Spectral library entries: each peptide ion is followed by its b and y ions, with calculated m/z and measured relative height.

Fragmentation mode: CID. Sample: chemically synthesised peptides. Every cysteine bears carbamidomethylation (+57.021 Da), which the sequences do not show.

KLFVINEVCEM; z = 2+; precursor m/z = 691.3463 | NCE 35
m_z:242.186 | RelativeIntensity:0.02 | assignment:b2
m_z:279.101 | RelativeIntensity:0.10 | assignment:y2
m_z:389.255 | RelativeIntensity:0.13 | assignment:b3
m_z:439.132 | RelativeIntensity:0.52 | assignment:y3
m_z:472.284 | RelativeIntensity:0.02 | assignment:b8++
m_z:488.323 | RelativeIntensity:0.43 | assignment:b4
m_z:538.200 | RelativeIntensity:0.20 | assignment:y4
m_z:552.299 | RelativeIntensity:0.06 | assignment:b9++
m_z:601.407 | RelativeIntensity:0.84 | assignment:b5
m_z:616.821 | RelativeIntensity:0.69 | assignment:b10++
m_z:667.243 | RelativeIntensity:0.11 | assignment:y5
m_z:715.450 | RelativeIntensity:0.14 | assignment:b6
m_z:781.286 | RelativeIntensity:0.59 | assignment:y6
m_z:844.493 | RelativeIntensity:0.32 | assignment:b7
m_z:894.370 | RelativeIntensity:0.42 | assignment:y7
m_z:943.561 | RelativeIntensity:1.00 | assignment:b8
m_z:993.438 | RelativeIntensity:0.16 | assignment:y8
m_z:1103.592 | RelativeIntensity:0.65 | assignment:b9
m_z:1140.506 | RelativeIntensity:0.09 | assignment:y9
m_z:1232.634 | RelativeIntensity:0.24 | assignment:b10

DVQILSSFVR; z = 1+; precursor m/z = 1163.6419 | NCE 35
m_z:343.161 | RelativeIntensity:0.02 | assignment:b3
m_z:421.256 | RelativeIntensity:0.01 | assignment:y3
m_z:456.245 | RelativeIntensity:0.06 | assignment:b4
m_z:508.288 | RelativeIntensity:0.02 | assignment:y4
m_z:569.329 | RelativeIntensity:0.03 | assignment:b5
m_z:595.320 | RelativeIntensity:0.02 | assignment:y5
m_z:656.361 | RelativeIntensity:0.02 | assignment:b6
m_z:708.404 | RelativeIntensity:0.02 | assignment:y6
m_z:821.488 | RelativeIntensity:0.03 | assignment:y7
m_z:949.547 | RelativeIntensity:0.03 | assignment:y8
m_z:1048.615 | RelativeIntensity:1.00 | assignment:y9

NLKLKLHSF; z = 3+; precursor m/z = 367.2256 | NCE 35
m_z:166.086 | RelativeIntensity:0.12 | assignment:y1
m_z:228.134 | RelativeIntensity:0.05 | assignment:b2
m_z:235.160 | RelativeIntensity:0.02 | assignment:b4++
m_z:252.134 | RelativeIntensity:0.02 | assignment:y4++
m_z:253.118 | RelativeIntensity:0.16 | assignment:y2
m_z:356.229 | RelativeIntensity:0.47 | assignment:b3
m_z:372.724 | RelativeIntensity:0.02 | assignment:y6++
m_z:390.177 | RelativeIntensity:0.02 | assignment:y3
m_z:424.279 | RelativeIntensity:0.21 | assignment:b7++
m_z:436.771 | RelativeIntensity:0.37 | assignment:y7++
m_z:467.795 | RelativeIntensity:0.40 | assignment:b8++
m_z:469.313 | RelativeIntensity:0.12 | assignment:b4
m_z:493.313 | RelativeIntensity:1.00 | assignment:y8++
m_z:503.261 | RelativeIntensity:0.07 | assignment:y4

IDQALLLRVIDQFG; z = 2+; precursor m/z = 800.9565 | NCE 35
m_z:351.166 | RelativeIntensity:0.04 | assignment:y3
m_z:357.177 | RelativeIntensity:0.07 | assignment:b3
m_z:428.214 | RelativeIntensity:0.03 | assignment:b4
m_z:466.193 | RelativeIntensity:0.18 | assignment:y4
m_z:474.269 | RelativeIntensity:0.04 | assignment:y8++
m_z:511.821 | RelativeIntensity:0.05 | assignment:b9++
m_z:530.811 | RelativeIntensity:0.01 | assignment:y9++
m_z:541.298 | RelativeIntensity:0.10 | assignment:b5
m_z:568.364 | RelativeIntensity:0.05 | assignment:b10++
m_z:579.277 | RelativeIntensity:0.07 | assignment:y5
m_z:587.353 | RelativeIntensity:0.06 | assignment:y10++
m_z:622.872 | RelativeIntensity:0.03 | assignment:y11++
m_z:625.877 | RelativeIntensity:0.08 | assignment:b11++
m_z:654.382 | RelativeIntensity:0.17 | assignment:b6
m_z:678.346 | RelativeIntensity:0.10 | assignment:y6
m_z:686.901 | RelativeIntensity:0.38 | assignment:y12++
m_z:689.906 | RelativeIntensity:0.75 | assignment:b12++
m_z:744.414 | RelativeIntensity:0.07 | assignment:y13++
m_z:763.440 | RelativeIntensity:0.74 | assignment:b13++
m_z:767.466 | RelativeIntensity:0.11 | assignment:b7
m_z:834.447 | RelativeIntensity:0.19 | assignment:y7
m_z:923.567 | RelativeIntensity:0.12 | assignment:b8
m_z:947.531 | RelativeIntensity:0.19 | assignment:y8
m_z:1022.636 | RelativeIntensity:0.23 | assignment:b9
m_z:1060.615 | RelativeIntensity:0.13 | assignment:y9
m_z:1135.720 | RelativeIntensity:1.00 | assignment:b10
m_z:1173.699 | RelativeIntensity:0.05 | assignment:y10
m_z:1244.736 | RelativeIntensity:0.06 | assignment:y11
m_z:1250.747 | RelativeIntensity:0.22 | assignment:b11
m_z:1378.805 | RelativeIntensity:0.08 | assignment:b12

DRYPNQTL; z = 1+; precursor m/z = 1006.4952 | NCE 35
m_z:435.199 | RelativeIntensity:0.02 | assignment:b3
m_z:572.304 | RelativeIntensity:0.07 | assignment:y5
m_z:646.294 | RelativeIntensity:0.02 | assignment:b5
m_z:735.367 | RelativeIntensity:0.08 | assignment:y6
m_z:774.353 | RelativeIntensity:0.02 | assignment:b6
m_z:875.401 | RelativeIntensity:0.05 | assignment:b7
m_z:891.468 | RelativeIntensity:1.00 | assignment:y7

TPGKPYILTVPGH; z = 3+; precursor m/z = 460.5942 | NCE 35
m_z:156.077 | RelativeIntensity:0.10 | assignment:y1
m_z:199.108 | RelativeIntensity:0.07 | assignment:b2
m_z:205.113 | RelativeIntensity:0.02 | assignment:y4++
m_z:213.098 | RelativeIntensity:0.03 | assignment:y2
m_z:256.129 | RelativeIntensity:0.07 | assignment:b3
m_z:310.151 | RelativeIntensity:1.00 | assignment:y3
m_z:312.179 | RelativeIntensity:0.27 | assignment:y6++
m_z:322.674 | RelativeIntensity:0.02 | assignment:b6++
m_z:368.721 | RelativeIntensity:0.02 | assignment:y7++
m_z:379.216 | RelativeIntensity:0.32 | assignment:b7++
m_z:384.224 | RelativeIntensity:0.14 | assignment:b4
m_z:409.219 | RelativeIntensity:0.41 | assignment:y4
m_z:435.758 | RelativeIntensity:0.64 | assignment:b8++
m_z:486.282 | RelativeIntensity:0.28 | assignment:b9++
m_z:498.779 | RelativeIntensity:0.02 | assignment:y9++
m_z:510.267 | RelativeIntensity:0.87 | assignment:y5
m_z:535.816 | RelativeIntensity:0.11 | assignment:b10++
m_z:562.827 | RelativeIntensity:0.02 | assignment:y10++
m_z:584.342 | RelativeIntensity:0.07 | assignment:b11++
m_z:591.338 | RelativeIntensity:0.20 | assignment:y11++
m_z:612.853 | RelativeIntensity:0.02 | assignment:b12++
m_z:623.351 | RelativeIntensity:0.35 | assignment:y6
m_z:639.864 | RelativeIntensity:0.09 | assignment:y12++
m_z:644.340 | RelativeIntensity:0.07 | assignment:b6
m_z:757.424 | RelativeIntensity:0.41 | assignment:b7
m_z:870.508 | RelativeIntensity:0.08 | assignment:b8
m_z:971.556 | RelativeIntensity:0.02 | assignment:b9

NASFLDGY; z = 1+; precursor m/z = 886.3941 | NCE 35
m_z:273.119 | RelativeIntensity:0.03 | assignment:b3
m_z:354.130 | RelativeIntensity:0.06 | assignment:y3
m_z:420.188 | RelativeIntensity:0.11 | assignment:b4
m_z:467.214 | RelativeIntensity:0.21 | assignment:y4
m_z:533.272 | RelativeIntensity:0.57 | assignment:b5
m_z:614.282 | RelativeIntensity:0.49 | assignment:y5
m_z:648.299 | RelativeIntensity:1.00 | assignment:b6
m_z:701.314 | RelativeIntensity:0.51 | assignment:y6
m_z:705.320 | RelativeIntensity:0.76 | assignment:b7
m_z:772.351 | RelativeIntensity:0.08 | assignment:y7

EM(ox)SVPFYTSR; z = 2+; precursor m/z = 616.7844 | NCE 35
m_z:277.085 | RelativeIntensity:0.01 | assignment:b2
m_z:363.199 | RelativeIntensity:0.05 | assignment:y3
m_z:385.695 | RelativeIntensity:0.02 | assignment:y6++
m_z:463.186 | RelativeIntensity:0.06 | assignment:b4
m_z:526.262 | RelativeIntensity:0.03 | assignment:y4
m_z:770.383 | RelativeIntensity:1.00 | assignment:y6
m_z:956.484 | RelativeIntensity:0.05 | assignment:y8

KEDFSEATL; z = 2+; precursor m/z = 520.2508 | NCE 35
m_z:233.150 | RelativeIntensity:0.27 | assignment:y2
m_z:258.145 | RelativeIntensity:0.04 | assignment:b2
m_z:304.187 | RelativeIntensity:0.09 | assignment:y3
m_z:373.172 | RelativeIntensity:0.04 | assignment:b3
m_z:404.180 | RelativeIntensity:0.07 | assignment:b7++
m_z:433.229 | RelativeIntensity:0.10 | assignment:y4
m_z:454.703 | RelativeIntensity:0.85 | assignment:b8++
m_z:607.272 | RelativeIntensity:0.12 | assignment:b5
m_z:667.330 | RelativeIntensity:0.04 | assignment:y6
m_z:736.315 | RelativeIntensity:0.28 | assignment:b6
m_z:782.357 | RelativeIntensity:0.03 | assignment:y7
m_z:807.352 | RelativeIntensity:0.66 | assignment:b7
m_z:908.400 | RelativeIntensity:1.00 | assignment:b8
m_z:911.399 | RelativeIntensity:0.01 | assignment:y8

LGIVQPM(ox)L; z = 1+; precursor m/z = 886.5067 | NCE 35
m_z:279.137 | RelativeIntensity:0.04 | assignment:y2
m_z:284.197 | RelativeIntensity:0.01 | assignment:b3
m_z:376.190 | RelativeIntensity:1.00 | assignment:y3
m_z:383.265 | RelativeIntensity:0.05 | assignment:b4
m_z:504.249 | RelativeIntensity:0.11 | assignment:y4
m_z:511.324 | RelativeIntensity:0.28 | assignment:b5
m_z:603.317 | RelativeIntensity:0.05 | assignment:y5
m_z:608.377 | RelativeIntensity:0.03 | assignment:b6
m_z:716.401 | RelativeIntensity:0.01 | assignment:y6
m_z:755.412 | RelativeIntensity:0.08 | assignment:b7
m_z:773.423 | RelativeIntensity:0.02 | assignment:y7

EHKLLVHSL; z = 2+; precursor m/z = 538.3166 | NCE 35
m_z:219.134 | RelativeIntensity:0.19 | assignment:y2
m_z:267.109 | RelativeIntensity:0.29 | assignment:b2
m_z:356.193 | RelativeIntensity:0.71 | assignment:y3
m_z:395.204 | RelativeIntensity:0.10 | assignment:b3
m_z:429.253 | RelativeIntensity:0.38 | assignment:b7++
m_z:455.261 | RelativeIntensity:0.52 | assignment:y4
m_z:472.769 | RelativeIntensity:0.67 | assignment:b8++
m_z:473.795 | RelativeIntensity:1.00 | assignment:y8++
m_z:508.288 | RelativeIntensity:0.24 | assignment:b4
m_z:568.345 | RelativeIntensity:0.48 | assignment:y5
m_z:621.372 | RelativeIntensity:0.14 | assignment:b5
m_z:681.429 | RelativeIntensity:0.43 | assignment:y6
m_z:720.440 | RelativeIntensity:0.14 | assignment:b6
m_z:809.524 | RelativeIntensity:0.67 | assignment:y7
m_z:857.499 | RelativeIntensity:0.10 | assignment:b7